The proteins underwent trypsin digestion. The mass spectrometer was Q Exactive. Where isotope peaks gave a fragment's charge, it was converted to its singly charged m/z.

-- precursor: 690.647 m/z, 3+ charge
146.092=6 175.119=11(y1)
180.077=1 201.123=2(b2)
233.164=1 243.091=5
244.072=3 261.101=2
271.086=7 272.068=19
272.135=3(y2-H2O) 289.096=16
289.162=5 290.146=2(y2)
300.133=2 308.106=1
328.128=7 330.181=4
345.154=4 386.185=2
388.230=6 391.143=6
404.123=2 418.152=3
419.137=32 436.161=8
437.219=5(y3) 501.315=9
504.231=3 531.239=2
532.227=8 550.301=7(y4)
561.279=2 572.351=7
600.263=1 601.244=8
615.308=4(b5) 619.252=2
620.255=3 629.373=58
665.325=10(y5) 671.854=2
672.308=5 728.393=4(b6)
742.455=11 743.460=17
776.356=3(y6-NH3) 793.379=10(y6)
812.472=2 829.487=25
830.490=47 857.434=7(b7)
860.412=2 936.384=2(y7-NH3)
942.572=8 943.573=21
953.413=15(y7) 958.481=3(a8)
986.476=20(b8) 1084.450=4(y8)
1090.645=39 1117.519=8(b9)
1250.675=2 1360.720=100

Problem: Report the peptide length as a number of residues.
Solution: Peptide length = 16 residues.

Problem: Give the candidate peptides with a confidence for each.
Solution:
#1 VTREELEEMC[Carbamidomethyl]QDLFDR: secure

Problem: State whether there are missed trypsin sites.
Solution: 1, located after R3.